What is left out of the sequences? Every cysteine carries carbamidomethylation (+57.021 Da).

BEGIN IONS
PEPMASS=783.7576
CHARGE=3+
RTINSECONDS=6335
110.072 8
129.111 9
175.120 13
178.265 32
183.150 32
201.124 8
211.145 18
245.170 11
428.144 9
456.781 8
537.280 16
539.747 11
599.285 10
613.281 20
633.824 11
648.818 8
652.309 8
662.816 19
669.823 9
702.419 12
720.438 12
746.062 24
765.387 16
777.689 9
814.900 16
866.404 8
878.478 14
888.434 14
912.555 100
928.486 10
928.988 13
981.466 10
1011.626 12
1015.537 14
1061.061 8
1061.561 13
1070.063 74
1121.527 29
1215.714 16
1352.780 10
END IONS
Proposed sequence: LPPSVHGHGDHGFVPILIETAR
Reliability: fairly confident, 90%
Other candidates: none
Theoretical neutral mass: 2348.2389 Da
Precursor mass error: +5.1 ppm
Share of listed intensity explained: 55%
Bond coverage: 9 of 21
Source protein: Nucleoside-diphosphate-sugar epimerase dehydratase protein (RHE_CH02628, Q2K6Y6)
Position in protein: 155-176
Residues whose order the peaks leave open: P3-V5, H6-D10, G12-F13, P15-I16, L17-A21
Assignments:
y(1)	175.12
y(6)	702.42
y(8)	912.56
y(8)++	456.78
y(9)	1011.63
y(11)	1215.71
y(12)	1352.78
y(17)++	928.49
y(20)++	1070.06
y(21)+++	746.06
b(2)	211.15
b(13)++	669.82
y(20)-H2O++	1061.06
a(2)	183.15
Imm-H	110.07
y(17)++ isotope	928.99
y(20)-H2O++ isotope	1061.56

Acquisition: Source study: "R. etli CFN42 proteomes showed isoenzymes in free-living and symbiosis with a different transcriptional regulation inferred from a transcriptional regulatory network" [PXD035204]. The origin of the sample is Rhizobium etli CFN 42. Conditions of this sample: strain: CFN42; material: bacteroids from root nodules; setting: symbiosis with Phaseolus vulgaris; time: 18 days post-inoculation. The protease used was trypsin. Acquired on LTQ with HCD.